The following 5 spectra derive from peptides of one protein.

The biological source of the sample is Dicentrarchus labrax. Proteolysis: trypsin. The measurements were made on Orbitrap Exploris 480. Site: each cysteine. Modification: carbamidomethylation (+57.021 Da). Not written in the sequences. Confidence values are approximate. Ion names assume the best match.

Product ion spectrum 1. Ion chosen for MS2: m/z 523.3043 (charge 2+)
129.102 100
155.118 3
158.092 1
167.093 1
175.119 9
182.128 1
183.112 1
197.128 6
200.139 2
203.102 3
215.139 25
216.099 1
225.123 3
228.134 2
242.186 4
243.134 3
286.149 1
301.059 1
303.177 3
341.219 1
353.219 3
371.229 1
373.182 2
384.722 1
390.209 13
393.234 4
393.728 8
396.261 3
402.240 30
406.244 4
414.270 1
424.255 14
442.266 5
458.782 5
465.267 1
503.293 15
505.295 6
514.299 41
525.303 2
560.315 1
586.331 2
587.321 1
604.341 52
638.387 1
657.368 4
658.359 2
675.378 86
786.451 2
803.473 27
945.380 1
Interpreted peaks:
m/z 158.092: y1-NH3
m/z 175.119: y1
m/z 200.139: internal-KA
m/z 215.139: a2
m/z 216.099: internal-SQ
m/z 225.123: b2-H2O
m/z 242.186: internal-LK
m/z 243.134: b2
m/z 286.149: y2-NH3
m/z 303.177: y2
m/z 353.219: b3-H2O
m/z 371.229: b3
m/z 373.182: y3-NH3
m/z 390.209: y3
m/z 393.234: y7-H2O++
m/z 393.728: y7-NH3++
m/z 402.240: y7++
m/z 414.270: a4
m/z 424.255: b4-H2O
m/z 442.266: b4
m/z 458.782: y8++
m/z 503.293: y4
m/z 514.299: prec-H2O++
m/z 525.303: b5-H2O
m/z 586.331: y5-H2O
m/z 587.321: y5-NH3
m/z 604.341: y5
m/z 638.387: b6-H2O
m/z 657.368: y6-H2O
m/z 675.378: y6
m/z 786.451: y7-NH3
m/z 803.473: y7
Possible identities:
1. ELKATLSQR (prob. 99%)

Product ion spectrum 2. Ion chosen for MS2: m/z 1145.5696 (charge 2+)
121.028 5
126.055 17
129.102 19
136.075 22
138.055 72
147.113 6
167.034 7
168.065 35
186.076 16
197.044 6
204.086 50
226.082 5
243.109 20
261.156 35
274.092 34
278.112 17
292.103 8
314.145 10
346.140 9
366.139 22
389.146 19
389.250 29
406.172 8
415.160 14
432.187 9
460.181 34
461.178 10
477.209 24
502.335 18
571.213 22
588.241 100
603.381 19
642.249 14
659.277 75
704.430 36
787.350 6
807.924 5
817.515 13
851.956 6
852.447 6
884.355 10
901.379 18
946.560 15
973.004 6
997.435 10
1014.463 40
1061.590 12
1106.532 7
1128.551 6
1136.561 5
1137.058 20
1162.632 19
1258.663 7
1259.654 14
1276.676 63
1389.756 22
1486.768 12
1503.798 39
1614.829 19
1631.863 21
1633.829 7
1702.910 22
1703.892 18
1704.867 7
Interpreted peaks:
m/z 129.102: y1-H2O
m/z 136.075: immonium Y
m/z 147.113: y1
m/z 243.109: internal-NQ
m/z 261.156: y2
m/z 278.112: internal-YN
m/z 314.145: internal-NQA
m/z 346.140: b3
m/z 389.250: y3
m/z 406.172: internal-YNQ
m/z 432.187: a4
m/z 460.181: b4
m/z 477.209: internal-AYNQ
m/z 502.335: y4
m/z 571.213: b5-NH3
m/z 588.241: b5
m/z 603.381: y5
m/z 642.249: b6-NH3
m/z 659.277: b6
m/z 704.430: y6
m/z 807.924: y14-NH3++
m/z 817.515: y7
m/z 851.956: y15++
m/z 884.355: b8-NH3
m/z 901.379: b8
m/z 946.560: y8
m/z 973.004: y17++
m/z 997.435: b9-NH3
m/z 1014.463: b9
m/z 1061.590: y9
m/z 1136.561: prec-H2O++
m/z 1137.058: prec-NH3++
m/z 1162.632: y10
m/z 1258.663: y11-H2O
m/z 1259.654: y11-NH3
m/z 1276.676: y11
m/z 1389.756: y12
m/z 1486.768: y13-NH3
m/z 1503.798: y13
m/z 1614.829: y14-NH3
m/z 1631.863: y14
m/z 1702.910: y15
Possible identities:
1. (pyro)-QAYNQAQNINTDEITTLKNK (prob. 99%)

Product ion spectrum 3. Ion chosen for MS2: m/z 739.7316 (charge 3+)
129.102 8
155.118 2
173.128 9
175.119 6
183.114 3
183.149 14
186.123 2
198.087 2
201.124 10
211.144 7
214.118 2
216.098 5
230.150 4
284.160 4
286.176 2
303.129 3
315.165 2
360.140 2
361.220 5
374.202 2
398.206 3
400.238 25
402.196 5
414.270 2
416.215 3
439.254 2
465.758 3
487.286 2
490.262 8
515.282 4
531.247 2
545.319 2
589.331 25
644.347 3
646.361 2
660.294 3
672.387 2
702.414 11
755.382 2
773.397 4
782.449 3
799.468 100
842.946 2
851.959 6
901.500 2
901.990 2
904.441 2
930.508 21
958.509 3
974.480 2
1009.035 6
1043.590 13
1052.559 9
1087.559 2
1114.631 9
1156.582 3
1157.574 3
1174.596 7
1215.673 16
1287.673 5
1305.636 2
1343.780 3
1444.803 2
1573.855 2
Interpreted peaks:
m/z 173.128: a2
m/z 175.119: y1
m/z 183.114: b2-H2O
m/z 183.149: internal-PI-CO
m/z 186.123: internal-NV-CO
m/z 198.087: internal-TN-H2O
m/z 201.124: b2
m/z 211.144: internal-PI
m/z 214.118: internal-NV
m/z 216.098: internal-TN
m/z 230.150: internal-TK
m/z 284.160: b3-H2O
m/z 286.176: internal-TAL
m/z 303.129: internal-STN
m/z 315.165: internal-TNV
m/z 360.140: internal-EET
m/z 361.220: y3
m/z 398.206: b4-H2O
m/z 400.238: y7++
m/z 402.196: internal-STNV
m/z 414.270: internal-KTAL
m/z 416.215: b4
m/z 439.254: internal-PIVE
m/z 465.758: y8++
m/z 487.286: a5
m/z 490.262: y4
m/z 515.282: b5
m/z 589.331: y5
m/z 644.347: b12++
m/z 672.387: y12++
m/z 702.414: y6
m/z 782.449: y7-NH3
m/z 799.468: y7
m/z 842.946: y15-H2O++
m/z 851.959: y15++
m/z 901.500: y16++
m/z 930.508: y8
m/z 958.509: y17++
m/z 1009.035: y18++
m/z 1043.590: y9
m/z 1052.559: y19++
m/z 1114.631: y10
m/z 1156.582: b11-H2O
m/z 1157.574: b11-NH3
m/z 1174.596: b11
m/z 1215.673: y11
m/z 1287.673: b12
m/z 1343.780: y12
m/z 1444.803: y13
m/z 1573.855: y14
Possible identities:
1. ISTNVEETKTALMPIVESVR (prob. 99%)

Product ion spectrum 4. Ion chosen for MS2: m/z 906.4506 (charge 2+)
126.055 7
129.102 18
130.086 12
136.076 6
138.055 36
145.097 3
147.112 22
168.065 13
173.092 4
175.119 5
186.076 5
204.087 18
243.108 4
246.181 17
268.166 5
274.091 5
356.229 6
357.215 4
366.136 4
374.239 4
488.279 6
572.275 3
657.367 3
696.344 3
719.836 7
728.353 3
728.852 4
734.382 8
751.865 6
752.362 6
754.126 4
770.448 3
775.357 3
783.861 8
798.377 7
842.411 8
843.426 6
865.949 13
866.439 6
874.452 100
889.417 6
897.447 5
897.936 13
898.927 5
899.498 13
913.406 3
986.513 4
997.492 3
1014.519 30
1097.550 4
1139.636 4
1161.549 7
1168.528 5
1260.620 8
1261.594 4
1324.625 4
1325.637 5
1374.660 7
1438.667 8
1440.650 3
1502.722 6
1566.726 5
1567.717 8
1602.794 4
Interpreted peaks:
m/z 129.102: y1-H2O
m/z 130.086: y1-NH3
m/z 136.076: immonium Y
m/z 145.097: a2
m/z 147.112: y1
m/z 173.092: b2
m/z 246.181: y2
m/z 268.166: b3-H2O
m/z 356.229: y3-H2O
m/z 357.215: y3-NH3
m/z 374.239: y3
m/z 488.279: y4
m/z 572.275: b10-H2O++
m/z 657.367: b6
m/z 719.836: b12++
m/z 734.382: y6-CH4SO
m/z 770.448: b7
m/z 775.357: b13-NH3++
m/z 783.861: b13++
m/z 798.377: y6
m/z 874.452: prec-CH4SO++
m/z 897.447: prec-H2O++
m/z 897.936: prec-NH3++
m/z 899.498: b8
m/z 913.406: y7
m/z 997.492: b9-NH3
m/z 1014.519: b9
m/z 1097.550: b10-CH4SO
m/z 1161.549: b10
m/z 1260.620: b11-CH4SO
m/z 1324.625: b11
m/z 1325.637: b11 M+1
m/z 1374.660: b12-CH4SO
m/z 1438.667: b12
m/z 1502.722: b13-CH4SO
m/z 1566.726: b13
m/z 1567.717: b13 M+1
Possible identities:
1. ATLSQRLEDM(ox)YNQVK (prob. 99%)

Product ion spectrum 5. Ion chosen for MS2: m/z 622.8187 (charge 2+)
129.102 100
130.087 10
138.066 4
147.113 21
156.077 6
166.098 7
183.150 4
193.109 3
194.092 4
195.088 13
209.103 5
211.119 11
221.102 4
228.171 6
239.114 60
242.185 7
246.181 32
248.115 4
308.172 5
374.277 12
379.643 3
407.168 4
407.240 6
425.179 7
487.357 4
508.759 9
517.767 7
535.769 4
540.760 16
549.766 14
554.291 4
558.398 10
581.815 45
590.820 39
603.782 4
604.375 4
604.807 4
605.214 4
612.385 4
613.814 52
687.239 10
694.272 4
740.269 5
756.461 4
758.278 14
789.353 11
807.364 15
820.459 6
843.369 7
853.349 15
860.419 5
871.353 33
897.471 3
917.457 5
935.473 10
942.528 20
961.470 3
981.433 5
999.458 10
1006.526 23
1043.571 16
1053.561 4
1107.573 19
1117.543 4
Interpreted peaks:
m/z 129.102: y1-H2O
m/z 130.087: y1-NH3
m/z 147.113: y1
m/z 211.119: a2
m/z 221.102: b2-H2O
m/z 228.171: y2-H2O
m/z 239.114: b2
m/z 242.185: internal-LK
m/z 246.181: y2
m/z 374.277: y3
m/z 379.643: b7++
m/z 407.168: b4-H2O
m/z 425.179: b4
m/z 487.357: y4
m/z 540.760: b10-H2O++
m/z 549.766: b10++
m/z 554.291: y10++
m/z 558.398: y5
m/z 590.820: prec-CH4SO++
m/z 613.814: prec-H2O++
m/z 687.239: b6
m/z 740.269: b7-H2O
m/z 756.461: y7-CH4SO
m/z 758.278: b7
m/z 807.364: b8-CH4SO
m/z 820.459: y7
m/z 843.369: a8
m/z 853.349: b8-H2O
m/z 871.353: b8
m/z 942.528: y9-CH4SO
m/z 999.458: b9
m/z 1006.526: y9
m/z 1043.571: y10-CH4SO
m/z 1107.573: y10
Possible identities:
1. HTADM(ox)DALKVK (prob. 99%)

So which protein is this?
Apolipoprotein A-I (LOC127362115, A0A8P4GDQ8).

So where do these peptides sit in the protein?
ELKATLSQR (61-69), ATLSQRLEDMYNQVK (64-78), HTADMDALKVK (150-160), ISTNVEETKTALMPIVESVR (172-191), QAYNQAQNINTDEITTLKNK (218-237).

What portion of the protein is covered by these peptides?
Sequence coverage: 69/263 residues, 26%.